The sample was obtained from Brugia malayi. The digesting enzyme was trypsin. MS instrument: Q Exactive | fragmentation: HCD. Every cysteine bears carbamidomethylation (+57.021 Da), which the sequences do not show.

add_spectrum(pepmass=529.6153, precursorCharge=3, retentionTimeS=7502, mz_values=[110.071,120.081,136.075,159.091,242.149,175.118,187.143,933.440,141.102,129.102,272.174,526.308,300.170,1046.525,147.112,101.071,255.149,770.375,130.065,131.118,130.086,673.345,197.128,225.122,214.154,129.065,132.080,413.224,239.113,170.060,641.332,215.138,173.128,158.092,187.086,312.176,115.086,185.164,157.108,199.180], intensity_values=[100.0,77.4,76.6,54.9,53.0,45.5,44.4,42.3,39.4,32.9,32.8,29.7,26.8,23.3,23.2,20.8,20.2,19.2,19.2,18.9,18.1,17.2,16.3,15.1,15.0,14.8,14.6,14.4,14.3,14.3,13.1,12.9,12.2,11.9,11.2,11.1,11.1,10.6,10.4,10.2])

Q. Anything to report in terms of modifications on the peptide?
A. No, none to report.

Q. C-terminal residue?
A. Arginine, R.

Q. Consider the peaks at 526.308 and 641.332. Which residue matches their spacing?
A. gap=115.024; residue=aspartate (D); residue mass=115.027

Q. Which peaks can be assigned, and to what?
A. y1 (175.12), y2 (312.18), y3 (413.22), y4 (526.31), y5 (641.33), y6 (770.38), y7 (933.44), y8 (1046.53), y10(2+) (673.35), b2 (242.15), y1-18 (157.11), y1-17 (158.09), b2-17 (225.12), a2 (214.15), int(IT-28) (187.14), int(IT-18) (197.13), int(IT) (215.14), int(TH) (239.11), int(IW-28) (272.17), int(IW) (300.17), immonium Q (101.07), immonium H (110.07), immonium Y (136.08), immonium W (159.09)

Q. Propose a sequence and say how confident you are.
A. IQIWLYEDITHR [high, 99%]